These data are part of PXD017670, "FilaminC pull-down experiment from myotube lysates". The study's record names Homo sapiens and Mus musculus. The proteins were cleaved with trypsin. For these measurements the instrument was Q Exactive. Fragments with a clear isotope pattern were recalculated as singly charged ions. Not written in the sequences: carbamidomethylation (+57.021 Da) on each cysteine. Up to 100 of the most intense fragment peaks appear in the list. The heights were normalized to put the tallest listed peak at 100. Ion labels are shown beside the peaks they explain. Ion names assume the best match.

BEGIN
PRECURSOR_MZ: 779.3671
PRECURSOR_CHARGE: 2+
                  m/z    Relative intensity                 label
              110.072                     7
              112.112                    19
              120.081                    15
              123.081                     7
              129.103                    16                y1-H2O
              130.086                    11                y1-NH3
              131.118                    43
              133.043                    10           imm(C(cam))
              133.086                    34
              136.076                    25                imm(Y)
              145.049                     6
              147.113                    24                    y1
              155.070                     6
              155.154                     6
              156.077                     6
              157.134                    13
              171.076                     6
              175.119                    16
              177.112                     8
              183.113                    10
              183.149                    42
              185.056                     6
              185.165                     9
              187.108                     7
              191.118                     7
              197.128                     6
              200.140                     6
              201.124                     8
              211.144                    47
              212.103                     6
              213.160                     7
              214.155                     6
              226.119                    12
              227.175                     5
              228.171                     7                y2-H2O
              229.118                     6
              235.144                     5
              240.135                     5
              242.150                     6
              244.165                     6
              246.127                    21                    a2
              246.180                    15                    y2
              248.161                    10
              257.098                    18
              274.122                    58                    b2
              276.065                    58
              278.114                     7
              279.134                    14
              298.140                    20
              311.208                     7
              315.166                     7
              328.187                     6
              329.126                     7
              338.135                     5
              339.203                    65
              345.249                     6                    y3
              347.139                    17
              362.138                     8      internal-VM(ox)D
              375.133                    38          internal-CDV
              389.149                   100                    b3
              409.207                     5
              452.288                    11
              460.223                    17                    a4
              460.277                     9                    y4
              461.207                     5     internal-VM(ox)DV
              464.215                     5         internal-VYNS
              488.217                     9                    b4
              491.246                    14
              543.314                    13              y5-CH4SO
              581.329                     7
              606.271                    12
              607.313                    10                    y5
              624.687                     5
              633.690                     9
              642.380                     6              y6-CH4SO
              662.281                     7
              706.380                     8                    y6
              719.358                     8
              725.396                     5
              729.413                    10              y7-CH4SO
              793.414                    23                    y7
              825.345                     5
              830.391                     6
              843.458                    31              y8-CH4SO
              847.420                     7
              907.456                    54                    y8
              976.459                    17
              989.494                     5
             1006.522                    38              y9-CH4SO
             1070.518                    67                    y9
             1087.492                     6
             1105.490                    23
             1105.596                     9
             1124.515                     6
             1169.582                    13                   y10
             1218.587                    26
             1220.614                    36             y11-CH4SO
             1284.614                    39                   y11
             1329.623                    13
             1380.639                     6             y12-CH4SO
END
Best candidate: ICDVYNSVM(ox)DVVK
Match probability: 99%
Not ruled out: none in contention
Modifications: oxidation on M9
Formula: C66H108N16O23S2
Calculated mass: 1556.7215 Da
Backbone bonds with an ion: 11 of 12